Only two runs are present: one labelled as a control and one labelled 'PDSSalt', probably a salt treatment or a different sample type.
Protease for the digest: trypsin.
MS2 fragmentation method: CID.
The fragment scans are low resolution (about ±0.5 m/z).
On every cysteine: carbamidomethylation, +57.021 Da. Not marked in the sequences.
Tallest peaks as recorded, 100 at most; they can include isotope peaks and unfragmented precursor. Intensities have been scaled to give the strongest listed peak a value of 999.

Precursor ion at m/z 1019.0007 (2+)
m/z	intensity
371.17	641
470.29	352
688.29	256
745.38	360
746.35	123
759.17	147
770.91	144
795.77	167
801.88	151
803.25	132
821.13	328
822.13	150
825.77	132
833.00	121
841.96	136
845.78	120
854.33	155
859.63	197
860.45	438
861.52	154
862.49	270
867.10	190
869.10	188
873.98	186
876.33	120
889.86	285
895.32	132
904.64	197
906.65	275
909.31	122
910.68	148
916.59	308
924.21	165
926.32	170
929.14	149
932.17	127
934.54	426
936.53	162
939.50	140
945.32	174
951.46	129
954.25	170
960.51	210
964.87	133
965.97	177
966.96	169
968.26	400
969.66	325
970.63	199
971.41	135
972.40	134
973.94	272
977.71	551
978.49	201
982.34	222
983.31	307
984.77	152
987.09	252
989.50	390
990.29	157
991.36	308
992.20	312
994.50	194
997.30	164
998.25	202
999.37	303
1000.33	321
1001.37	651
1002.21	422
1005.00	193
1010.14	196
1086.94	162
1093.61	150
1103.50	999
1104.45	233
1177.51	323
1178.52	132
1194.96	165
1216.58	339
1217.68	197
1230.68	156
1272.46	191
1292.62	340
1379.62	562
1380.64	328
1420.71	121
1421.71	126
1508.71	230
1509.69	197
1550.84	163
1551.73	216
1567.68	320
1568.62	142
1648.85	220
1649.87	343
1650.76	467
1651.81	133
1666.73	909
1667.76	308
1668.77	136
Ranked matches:
- TQVTVEYLNEDGAM[Oxidation]VPVR [0.99]
PTMs: oxidation on M14 | Formula: C87H141N23O31S | Calculated mass: 2035.9885 Da | Precursor neutral mass: 2035.987 Da
Peaks accounted for: 1103.50 y10, 1666.73 b15, 371.17 y3, 1379.62 y12, 860.45 y8, 934.54 b8, 989.50 y9, 745.38 y7, 470.29 y4, 1292.62 b11, 1216.58 y11, 1380.64 y12 iso1, 1177.51 b10, 1567.68 b14, 1667.76 b15 iso1, 688.29 y6, 1104.45 y10 iso1, 1508.71 y13, 1217.68 y11 iso1, 1509.69 y13 iso1, 904.64 y16^2, 1010.14 p-H2O^2, 861.52 y8 iso1, 1568.62 b14 iso1, 1178.52 b10 iso1, 1421.71 b13 iso1, 746.35 y7 iso1, 1420.71 b13